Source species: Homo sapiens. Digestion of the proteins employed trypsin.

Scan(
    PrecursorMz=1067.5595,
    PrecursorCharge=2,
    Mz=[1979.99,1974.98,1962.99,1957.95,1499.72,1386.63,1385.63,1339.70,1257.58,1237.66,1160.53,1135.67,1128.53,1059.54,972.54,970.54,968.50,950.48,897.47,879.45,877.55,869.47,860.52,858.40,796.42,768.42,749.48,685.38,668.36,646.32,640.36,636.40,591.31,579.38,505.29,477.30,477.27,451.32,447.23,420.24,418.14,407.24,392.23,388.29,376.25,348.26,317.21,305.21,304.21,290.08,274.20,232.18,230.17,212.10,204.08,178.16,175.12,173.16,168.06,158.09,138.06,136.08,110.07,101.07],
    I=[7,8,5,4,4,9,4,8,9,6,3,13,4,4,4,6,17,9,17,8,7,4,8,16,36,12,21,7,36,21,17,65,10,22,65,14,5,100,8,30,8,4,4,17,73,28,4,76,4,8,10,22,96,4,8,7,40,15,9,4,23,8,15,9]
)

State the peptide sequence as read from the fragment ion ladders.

The precursor's neutral mass is 2133.104 Da, given m/z 1067.5595 and charge 2+.

y series, read from the C-terminus, starting from water plus a proton (19.018):
y1 451.32: +432.30 = K(+304.21)
y2 579.38: +128.06 = Q
y3 636.40: +57.02 = G
y4 749.48: +113.08 = L/I
y5 877.55: +128.07 = Q
y? 1237.66: +360.11 = a gap of unknown composition
Interval from the last y ion to the full peptide (MH+): 896.45 = a gap of unknown composition

b ladder, read from the N-terminal end, beginning with a proton (1.007):
b1 376.25: +375.24 = A with the terminal +304.21
b2 505.29: +129.04 = E
b3 668.36: +163.07 = Y
b4 796.42: +128.06 = Q
b5 897.47: +101.05 = T
b6 968.50: +71.03 = A
b7 1128.53: +160.03 = C(+57.02)
b8 1257.58: +129.05 = E
b9 1385.63: +128.05 = Q

The peptide comes out as [TMTpro]-AEYQTAC[Carbamidomethyl]EQLGQK[TMTpro], calculated mass 2133.102 Da. The ladders do not distinguish L from I.

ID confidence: very strong
Assigned peaks: 451.32 = y1, 579.38 = y2, 636.40 = y3, 749.48 = y4, 877.55 = y5, 1237.66 = y8, 376.25 = b1, 505.29 = b2, 668.36 = b3, 796.42 = b4, 897.47 = b5, 968.50 = b6, 1128.53 = b7, 1257.58 = b8, 1385.63 = b9, 860.52 = y5-NH3, 879.45 = b5-H2O, 950.48 = b6-H2O, 348.26 = a1, 477.30 = a2, 640.36 = a3, 768.42 = a4, 869.47 = a5, 290.08 = internal-C[Carbamidomethyl]E, 418.14 = internal-C[Carbamidomethyl]EQ, 101.07 = immonium Q, 136.08 = immonium Y, 305.21 = whole tag